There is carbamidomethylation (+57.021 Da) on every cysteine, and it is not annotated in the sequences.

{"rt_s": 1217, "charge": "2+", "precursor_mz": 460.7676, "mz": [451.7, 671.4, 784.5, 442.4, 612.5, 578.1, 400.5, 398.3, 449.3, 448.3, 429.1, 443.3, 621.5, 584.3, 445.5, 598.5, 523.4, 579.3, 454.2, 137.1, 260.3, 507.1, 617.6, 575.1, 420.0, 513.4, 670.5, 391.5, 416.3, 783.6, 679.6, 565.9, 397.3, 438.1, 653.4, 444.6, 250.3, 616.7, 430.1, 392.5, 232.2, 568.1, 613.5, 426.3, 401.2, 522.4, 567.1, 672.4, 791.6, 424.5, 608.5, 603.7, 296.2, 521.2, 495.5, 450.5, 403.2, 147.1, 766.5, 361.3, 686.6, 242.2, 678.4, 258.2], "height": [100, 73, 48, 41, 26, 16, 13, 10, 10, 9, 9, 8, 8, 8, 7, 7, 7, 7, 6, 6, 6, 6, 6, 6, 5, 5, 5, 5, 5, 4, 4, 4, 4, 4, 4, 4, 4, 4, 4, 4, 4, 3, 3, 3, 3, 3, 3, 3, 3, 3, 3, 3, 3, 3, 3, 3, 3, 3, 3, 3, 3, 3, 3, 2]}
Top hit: K[Label:13C(6)15N(2)]LSADNVR[Label:13C(6)15N(4)] (very high)
Modified residues: a heavy SILAC label on K1 and a heavy SILAC label on R8
Precursor mass error: +0.1 ppm
Share of listed intensity explained: 45%
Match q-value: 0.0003
Protein's organism: Staphylococcus aureus
Observed mass: 919.521 Da
Marked peaks:
y3	398.3
y4	513.4
y6	671.4
y7	784.5
b2	250.3
b5	523.4
y6-H2O	653.4
y7-H2O	766.5
b2-H2O	232.2
p-H2O++	451.7
y6 iso1	672.4

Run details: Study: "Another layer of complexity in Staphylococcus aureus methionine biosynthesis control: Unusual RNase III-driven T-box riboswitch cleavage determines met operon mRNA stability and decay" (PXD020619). Organism: Staphylococcus aureus subsp. aureus str. Newman. The peptides come from proteins digested with trypsin. The data were collected using CID fragmentation. MS2 resolution: low (0.5 m/z tolerance).